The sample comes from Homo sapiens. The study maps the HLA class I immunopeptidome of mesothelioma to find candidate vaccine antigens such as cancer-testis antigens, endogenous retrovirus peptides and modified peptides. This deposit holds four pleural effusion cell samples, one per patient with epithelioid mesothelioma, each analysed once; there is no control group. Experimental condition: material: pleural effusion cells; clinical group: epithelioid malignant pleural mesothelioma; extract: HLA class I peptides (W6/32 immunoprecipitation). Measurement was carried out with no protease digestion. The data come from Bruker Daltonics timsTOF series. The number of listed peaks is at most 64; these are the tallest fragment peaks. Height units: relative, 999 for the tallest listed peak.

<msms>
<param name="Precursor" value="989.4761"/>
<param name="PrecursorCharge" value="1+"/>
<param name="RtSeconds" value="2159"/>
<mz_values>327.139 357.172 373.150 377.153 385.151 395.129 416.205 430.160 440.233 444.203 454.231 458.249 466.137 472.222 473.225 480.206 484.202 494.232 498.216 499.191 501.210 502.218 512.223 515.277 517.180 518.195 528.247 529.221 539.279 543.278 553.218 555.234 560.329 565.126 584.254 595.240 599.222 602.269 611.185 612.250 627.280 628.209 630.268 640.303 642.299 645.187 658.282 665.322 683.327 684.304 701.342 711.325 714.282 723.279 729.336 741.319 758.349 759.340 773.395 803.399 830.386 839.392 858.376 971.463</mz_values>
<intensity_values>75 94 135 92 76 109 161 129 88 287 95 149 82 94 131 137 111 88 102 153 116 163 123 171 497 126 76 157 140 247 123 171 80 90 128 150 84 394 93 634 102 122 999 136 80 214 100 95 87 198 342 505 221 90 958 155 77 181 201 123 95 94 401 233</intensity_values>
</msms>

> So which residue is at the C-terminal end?
Leucine or isoleucine, i.e. L/I.

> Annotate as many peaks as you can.
560.33 y(5)
803.40 y(8) +AGD
430.16 b(5)
517.18 b(6) +S
630.27 b(7) +L
729.34 b(8) +V
858.38 b(9) +E
499.19 b(6)-18
612.25 b(7)-18
711.33 b(8)-18
602.27 a(7)
701.34 a(8)
830.39 a(9)
971.46 parent-18

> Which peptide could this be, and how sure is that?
{"GEAGDSLVEL": "high"}

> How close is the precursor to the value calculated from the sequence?
Referenced to the computed m/z of 989.4786, the error is -2.5 ppm.

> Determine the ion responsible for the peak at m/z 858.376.
m/z: 858.376 | Ion: b(9) | Description: the first 9 residues (GEAGDSLVE), charge 1+